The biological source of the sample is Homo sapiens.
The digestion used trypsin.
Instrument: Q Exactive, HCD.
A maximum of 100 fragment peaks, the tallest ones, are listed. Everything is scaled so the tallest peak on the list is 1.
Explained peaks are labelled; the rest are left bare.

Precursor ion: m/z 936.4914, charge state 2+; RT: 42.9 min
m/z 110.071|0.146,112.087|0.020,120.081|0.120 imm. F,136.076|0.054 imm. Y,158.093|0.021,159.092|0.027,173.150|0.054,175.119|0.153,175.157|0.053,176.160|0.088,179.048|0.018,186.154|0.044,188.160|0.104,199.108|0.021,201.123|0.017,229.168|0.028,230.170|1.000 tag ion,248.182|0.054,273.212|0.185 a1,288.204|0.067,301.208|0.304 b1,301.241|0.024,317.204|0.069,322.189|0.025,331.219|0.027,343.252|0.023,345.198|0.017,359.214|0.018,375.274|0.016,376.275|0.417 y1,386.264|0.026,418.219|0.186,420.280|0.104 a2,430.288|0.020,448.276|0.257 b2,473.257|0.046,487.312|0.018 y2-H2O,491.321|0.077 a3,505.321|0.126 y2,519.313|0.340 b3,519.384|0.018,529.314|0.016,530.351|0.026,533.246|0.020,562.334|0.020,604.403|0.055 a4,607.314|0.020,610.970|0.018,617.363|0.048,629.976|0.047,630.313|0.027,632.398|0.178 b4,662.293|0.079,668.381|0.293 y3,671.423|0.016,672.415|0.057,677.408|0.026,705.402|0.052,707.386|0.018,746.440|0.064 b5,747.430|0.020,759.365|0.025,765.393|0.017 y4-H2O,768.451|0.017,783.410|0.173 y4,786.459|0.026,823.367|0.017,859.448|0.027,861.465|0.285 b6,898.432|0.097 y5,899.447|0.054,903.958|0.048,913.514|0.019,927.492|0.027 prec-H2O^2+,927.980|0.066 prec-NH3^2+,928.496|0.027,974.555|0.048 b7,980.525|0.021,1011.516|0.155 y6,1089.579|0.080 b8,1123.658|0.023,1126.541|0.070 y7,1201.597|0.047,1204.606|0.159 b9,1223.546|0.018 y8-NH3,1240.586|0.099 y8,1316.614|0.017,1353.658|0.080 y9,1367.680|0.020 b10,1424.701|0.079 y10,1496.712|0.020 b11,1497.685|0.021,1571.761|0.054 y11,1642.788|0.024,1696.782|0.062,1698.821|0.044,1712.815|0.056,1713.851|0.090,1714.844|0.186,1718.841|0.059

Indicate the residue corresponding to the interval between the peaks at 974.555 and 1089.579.
The match is aspartate (D): gap 115.024, residue mass 115.027.

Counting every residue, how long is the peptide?
Number of residues: 12.

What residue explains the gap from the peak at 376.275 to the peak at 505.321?
With a residue mass of 129.043, glutamate (E) matches the gap of 129.046.

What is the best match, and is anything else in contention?
1) (tmt)-AFALNDLDDYEK(tmt), probability 99%

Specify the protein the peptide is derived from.
Tubulin--tyrosine ligase-like protein 12 (TTLL12, Q14166), residues 499 to 510.

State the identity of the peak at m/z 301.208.
The peak at m/z 301.208 is b1: the first residue (A), charge 1+.